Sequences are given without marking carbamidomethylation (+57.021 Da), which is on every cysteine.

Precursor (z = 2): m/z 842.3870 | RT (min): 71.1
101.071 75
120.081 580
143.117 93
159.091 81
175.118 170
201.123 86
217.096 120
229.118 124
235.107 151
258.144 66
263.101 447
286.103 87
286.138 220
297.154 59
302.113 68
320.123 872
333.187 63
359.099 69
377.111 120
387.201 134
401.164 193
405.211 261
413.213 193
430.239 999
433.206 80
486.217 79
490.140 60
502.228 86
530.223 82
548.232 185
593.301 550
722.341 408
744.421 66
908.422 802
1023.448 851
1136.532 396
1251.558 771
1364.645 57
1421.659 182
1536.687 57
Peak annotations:
- y4, 430.239
- b3, 320.123
- y8, 1023.448
- y7, 908.422
- y10, 1251.558
- Imm-F, 120.081
- y5, 593.301
- b2, 263.101
- y6, 722.341
- y9, 1136.532
- a4, 405.211
- int. DGL, 286.138
- y4-NH3, 413.213
- int. DGLD, 401.164
- b5, 548.232
- y12, 1421.659
- y1, 175.118
- a2, 235.107
- int. LD, 229.118
- int. LD-CO, 201.123
- b5-H2O, 530.223
- Imm-W, 159.091
- b4, 433.206
- b3-H2O, 302.113
- y3, 333.187
- y11, 1364.645
- y13, 1536.687
Suggested sequence: FDGLDLDWEYPGTR (almost certain)
PTMs: none; Calculated monoisotopic mass: 1682.7577 Da; Precursor mass error: +1.1 ppm; Matched intensity: 89%; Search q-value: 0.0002; Residues the ladder does not order: G12-T13

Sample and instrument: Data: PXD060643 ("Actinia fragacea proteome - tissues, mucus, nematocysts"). The biological source of the sample is Actinia fragacea. Sample details: extract: SDT buffer protein extract, trypsin digest. Proteins were subjected to digestion with trypsin. MS instrument: Q Exactive HF.